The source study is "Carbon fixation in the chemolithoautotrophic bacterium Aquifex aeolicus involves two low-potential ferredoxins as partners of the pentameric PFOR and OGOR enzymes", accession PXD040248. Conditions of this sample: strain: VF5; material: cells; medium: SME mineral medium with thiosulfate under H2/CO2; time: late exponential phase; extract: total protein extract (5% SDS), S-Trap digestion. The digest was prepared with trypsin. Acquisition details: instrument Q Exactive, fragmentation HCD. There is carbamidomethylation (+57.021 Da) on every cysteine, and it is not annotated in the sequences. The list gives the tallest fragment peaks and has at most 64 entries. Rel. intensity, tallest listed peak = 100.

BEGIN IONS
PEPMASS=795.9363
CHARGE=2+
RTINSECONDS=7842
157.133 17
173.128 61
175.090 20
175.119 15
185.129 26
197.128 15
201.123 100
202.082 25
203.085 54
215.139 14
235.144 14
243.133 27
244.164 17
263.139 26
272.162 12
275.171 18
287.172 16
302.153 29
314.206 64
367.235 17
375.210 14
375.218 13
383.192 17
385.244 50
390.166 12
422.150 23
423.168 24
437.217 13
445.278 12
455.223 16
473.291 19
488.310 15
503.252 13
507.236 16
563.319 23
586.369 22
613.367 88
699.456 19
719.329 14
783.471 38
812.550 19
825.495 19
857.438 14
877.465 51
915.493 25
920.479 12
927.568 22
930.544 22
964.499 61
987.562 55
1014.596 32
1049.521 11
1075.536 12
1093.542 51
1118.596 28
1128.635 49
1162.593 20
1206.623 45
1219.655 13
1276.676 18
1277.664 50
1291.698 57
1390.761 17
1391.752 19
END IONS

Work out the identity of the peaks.
y4 = 488.310, y7 = 877.465, y8 = 964.499, y9 = 1093.542, y10 = 1206.623, y11 = 1277.664, y12 = 1390.761, b2 = 201.123, b3 = 314.206, b4 = 385.244, y9-H2O = 1075.536, b4-H2O = 367.235, a2 = 173.128, internal-PYE = 390.166, internal-PYEI = 503.252

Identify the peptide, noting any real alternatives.
SIIALESPYEIVEK
Chance of being right: 99%

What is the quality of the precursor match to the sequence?
m/z calculated: 795.9349. Resulting error: +1.8 ppm.

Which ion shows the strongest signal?
It is b2 at m/z 201.123: the first 2 residues (SI), charge 1+.

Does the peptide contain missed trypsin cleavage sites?
None were missed.